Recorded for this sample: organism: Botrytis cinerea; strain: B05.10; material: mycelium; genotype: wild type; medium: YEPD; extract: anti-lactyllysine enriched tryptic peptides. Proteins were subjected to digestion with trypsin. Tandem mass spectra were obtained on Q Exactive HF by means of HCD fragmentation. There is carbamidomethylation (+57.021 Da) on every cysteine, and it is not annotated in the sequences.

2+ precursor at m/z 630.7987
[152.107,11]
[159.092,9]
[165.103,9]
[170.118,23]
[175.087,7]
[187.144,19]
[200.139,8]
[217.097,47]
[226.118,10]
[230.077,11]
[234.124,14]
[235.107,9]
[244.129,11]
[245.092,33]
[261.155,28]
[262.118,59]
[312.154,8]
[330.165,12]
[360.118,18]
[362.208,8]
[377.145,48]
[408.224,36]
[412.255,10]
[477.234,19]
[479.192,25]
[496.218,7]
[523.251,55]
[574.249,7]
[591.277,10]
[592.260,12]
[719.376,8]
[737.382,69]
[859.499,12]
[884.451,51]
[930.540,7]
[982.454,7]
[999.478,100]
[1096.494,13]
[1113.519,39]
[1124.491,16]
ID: FNDFK(hib)DFNK (prob. 90%)
Mods: hydroxyisobutyrylation on K5 | Calculated monoisotopic mass: 1259.5823 Da | Share of listed intensity explained: 72% | Cleavages seen: 7 of 8 | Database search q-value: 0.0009
Identified fragments:
230.077: int ND
234.124: a2
244.129: y2-NH3
245.092: b2-NH3
261.155: y2
262.118: b2
330.165: int K(hib)D
360.118: b3-NH3
362.208: int FK(hib)
377.145: b3
408.224: y3
477.234: int DFK(hib)
523.251: y4
591.277: int NDFK(hib)
592.260: int DFK(hib)D
719.376: y5-H2O
737.382: y5
884.451: y6
982.454: y7-NH3
999.478: y7
1113.519: y8